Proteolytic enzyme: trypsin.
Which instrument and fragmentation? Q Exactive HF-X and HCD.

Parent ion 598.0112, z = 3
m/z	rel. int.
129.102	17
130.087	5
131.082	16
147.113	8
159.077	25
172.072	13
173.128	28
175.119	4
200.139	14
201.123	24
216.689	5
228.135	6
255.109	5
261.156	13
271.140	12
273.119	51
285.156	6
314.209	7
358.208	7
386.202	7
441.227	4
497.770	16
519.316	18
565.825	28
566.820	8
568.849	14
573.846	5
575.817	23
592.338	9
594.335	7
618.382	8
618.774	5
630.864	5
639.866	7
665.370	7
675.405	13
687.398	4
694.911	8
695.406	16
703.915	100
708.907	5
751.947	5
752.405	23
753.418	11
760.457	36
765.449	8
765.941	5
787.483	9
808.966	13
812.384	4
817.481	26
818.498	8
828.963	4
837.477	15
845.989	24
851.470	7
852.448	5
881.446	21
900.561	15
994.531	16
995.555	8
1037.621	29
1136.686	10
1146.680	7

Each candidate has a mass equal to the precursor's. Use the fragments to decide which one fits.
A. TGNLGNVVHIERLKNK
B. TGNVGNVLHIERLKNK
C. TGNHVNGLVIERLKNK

A - TGNLGNVVHIERLKNK.

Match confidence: very high, 99%
Matched peaks: 703.915 y12++, 273.119 b3, 760.457 y13++, 1037.621 y8, 817.481 y14++, 159.077 b2, 845.989 y15++, 519.316 y8++, 129.102 y1-H2O, 695.406 y12-NH3++, 131.082 y2++, 900.561 y7, 837.477 y15-NH3++, 568.849 y9++, 200.139 NL-CO internal, 675.405 y11++, 172.072 GN internal, 261.156 y2, 808.966 y14-NH3++, 271.140 GNV internal, 1136.686 y9, 592.338 parent-NH3+++, 787.483 y6, 147.113 y1, 618.382 y10++, 694.911 y12-H2O++, 386.202 b4, 358.208 a4, 228.135 NL internal, 285.156 GNL internal, 255.109 b3-H2O, 751.947 y13-NH3++, 130.087 y1-NH3
Likely interfering peptide: SLLESAYQRK [z=2] - 201.123 b2, 314.209 b3, 594.335 y4, 665.370 y5, 752.405 y6, 881.446 y7, 994.531 y8